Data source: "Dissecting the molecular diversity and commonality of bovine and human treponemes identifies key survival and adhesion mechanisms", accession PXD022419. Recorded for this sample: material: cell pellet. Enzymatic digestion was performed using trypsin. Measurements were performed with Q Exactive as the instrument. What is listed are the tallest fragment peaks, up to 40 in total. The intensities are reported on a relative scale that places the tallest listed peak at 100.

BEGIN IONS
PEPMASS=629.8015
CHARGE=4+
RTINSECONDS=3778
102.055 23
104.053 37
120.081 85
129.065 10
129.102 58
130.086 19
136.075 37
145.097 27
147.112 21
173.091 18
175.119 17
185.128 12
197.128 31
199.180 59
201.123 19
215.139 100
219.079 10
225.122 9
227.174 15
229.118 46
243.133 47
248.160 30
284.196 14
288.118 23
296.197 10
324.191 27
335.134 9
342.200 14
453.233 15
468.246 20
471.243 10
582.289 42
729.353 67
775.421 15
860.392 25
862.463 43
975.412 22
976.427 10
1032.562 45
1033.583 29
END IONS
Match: EIVELAEKEGDGVTADMFNGYTK 0.90
PTMs: none
Formula: C109H170N26O40S
Monoisotopic mass: 2515.1788 Da
Precursor mass error: -0.8 ppm
Bond coverage: 10 of 22
Protein: Ferritin/DPS domain-containing protein (HMPREF9195_00594, A0AA87NTL7)
Precursor neutral mass: 2515.177 Da
Order not shown by the fragments: E1-I2, L5-A15, G20-Y21
Ions assigned: 102.055 a1+; 104.053 imm(M); 120.081 imm(F); 129.102 y1-H2O+; 130.086 y1-NH3+; 136.075 imm(Y); 145.097 int TA-CO; 147.112 y1+; 173.091 int TA; 185.128 int LA; 201.123 int VT; 215.139 a2+; 225.122 b2-H2O+; 229.118 int VE; 243.133 b2+; 248.160 y2+; 288.118 int TAD; 324.191 b3-H2O+; 335.134 int NGY; 342.200 b3+; 453.233 b4-H2O+; 468.246 y4+; 471.243 b4+; 582.289 y5+; 729.353 y6+; 860.392 y7+; 975.412 y8+